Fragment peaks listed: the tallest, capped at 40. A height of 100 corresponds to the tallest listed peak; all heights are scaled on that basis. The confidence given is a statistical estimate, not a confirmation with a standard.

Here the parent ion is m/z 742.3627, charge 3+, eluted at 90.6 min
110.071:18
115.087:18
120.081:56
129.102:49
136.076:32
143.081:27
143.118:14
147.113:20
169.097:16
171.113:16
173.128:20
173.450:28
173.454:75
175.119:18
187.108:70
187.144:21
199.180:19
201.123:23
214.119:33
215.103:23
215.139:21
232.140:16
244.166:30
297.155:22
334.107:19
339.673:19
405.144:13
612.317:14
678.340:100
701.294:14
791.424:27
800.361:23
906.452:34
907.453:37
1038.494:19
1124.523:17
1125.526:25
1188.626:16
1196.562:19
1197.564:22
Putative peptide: AAAMSDATVIVASMDLPFAMGR
Match probability: 90%
Calculated monoisotopic mass: 2224.0690 Da
Cleavages seen: 8 of 21
Source protein: Thiol peroxidase (tpx, A0AA86E3E9)
Measured neutral mass: 2224.066 Da
Peak assignments:
m/z 678.340: y6
m/z 120.081: imm F
m/z 907.453: y8 13C
m/z 906.452: y8
m/z 214.119: b3
m/z 143.081: b2
m/z 791.424: y7
m/z 800.361: b9-H2O
m/z 339.673: y6++
m/z 334.107: int MSD
m/z 175.119: y1
m/z 115.087: a2
m/z 1124.523: y10
m/z 232.140: y2
m/z 701.294: b8-H2O
m/z 405.144: int AMSD

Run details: Organisms in this study: Sulfurospirillum multivorans and Sulfurospirillum cavolei NBRC 109482. Proteomics of Sulfurospirillum multivorans and Sulfurospirillum cavolei to study fermentative hydrogen production. Cells were grown on pyruvate alone (fermentation) or pyruvate with fumarate as electron acceptor (respiration), and their proteomes were compared to identify the hydrogenase and enzymes involved in fermentation. Recorded for this sample: material: cells; extract: crude extract, short SDS gel cleanup. Digestion protease: trypsin. Which instrument and fragmentation? Orbitrap Fusion and HCD.